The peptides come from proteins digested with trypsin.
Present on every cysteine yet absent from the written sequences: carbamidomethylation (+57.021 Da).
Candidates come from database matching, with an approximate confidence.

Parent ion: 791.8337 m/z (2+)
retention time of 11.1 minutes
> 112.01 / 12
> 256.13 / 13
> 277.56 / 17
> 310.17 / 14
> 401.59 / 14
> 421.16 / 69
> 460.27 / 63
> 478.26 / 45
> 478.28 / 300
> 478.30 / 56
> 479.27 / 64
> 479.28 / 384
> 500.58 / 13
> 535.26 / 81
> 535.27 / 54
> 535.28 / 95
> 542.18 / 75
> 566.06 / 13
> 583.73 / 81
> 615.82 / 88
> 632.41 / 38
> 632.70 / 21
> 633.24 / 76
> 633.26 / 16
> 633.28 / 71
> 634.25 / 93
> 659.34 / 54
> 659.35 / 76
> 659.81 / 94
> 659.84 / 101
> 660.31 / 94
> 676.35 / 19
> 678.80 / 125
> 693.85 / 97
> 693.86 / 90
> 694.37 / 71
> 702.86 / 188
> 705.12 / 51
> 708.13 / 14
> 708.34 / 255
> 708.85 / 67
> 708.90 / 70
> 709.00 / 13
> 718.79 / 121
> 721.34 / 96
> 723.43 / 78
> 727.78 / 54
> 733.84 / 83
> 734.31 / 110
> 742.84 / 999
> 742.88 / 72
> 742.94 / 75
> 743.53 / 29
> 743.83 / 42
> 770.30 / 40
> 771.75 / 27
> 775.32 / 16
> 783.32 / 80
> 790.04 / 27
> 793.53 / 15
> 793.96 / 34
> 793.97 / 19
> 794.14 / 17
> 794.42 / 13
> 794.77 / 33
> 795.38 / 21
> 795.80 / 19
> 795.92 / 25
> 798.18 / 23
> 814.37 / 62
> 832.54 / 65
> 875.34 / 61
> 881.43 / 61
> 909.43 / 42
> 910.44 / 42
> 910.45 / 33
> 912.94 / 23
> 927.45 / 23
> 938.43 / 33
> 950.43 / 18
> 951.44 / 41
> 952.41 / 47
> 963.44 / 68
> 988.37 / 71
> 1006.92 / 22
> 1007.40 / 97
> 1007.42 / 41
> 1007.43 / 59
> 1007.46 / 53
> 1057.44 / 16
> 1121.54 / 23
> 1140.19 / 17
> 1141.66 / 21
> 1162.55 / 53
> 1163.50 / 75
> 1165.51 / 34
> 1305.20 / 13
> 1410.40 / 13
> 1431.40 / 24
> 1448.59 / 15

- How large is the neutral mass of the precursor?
  1581.653 Da, which is the difference m/z − 1.00728 multiplied by 2.

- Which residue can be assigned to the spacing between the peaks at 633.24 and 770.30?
  Here the gap is 137.06, a match for histidine (H) with its residue mass of 137.06.

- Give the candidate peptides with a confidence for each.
  S(+79.97)PRPDHPGT(+79.97)PPHK
Confidence: confident

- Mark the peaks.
  478.28	y4+
950.43	y8+
659.81	y11++
708.34	y12++
421.16	b3+
633.24	b5+
770.30	b6+
718.79	b12++
460.27	y4-H2O+
659.34	y12-H3PO4++
535.26	b5-H3PO4+
1007.42	b9-H3PO4+
742.84	prec-H3PO4++
783.32	prec-NH3++
660.31	y11++ isotope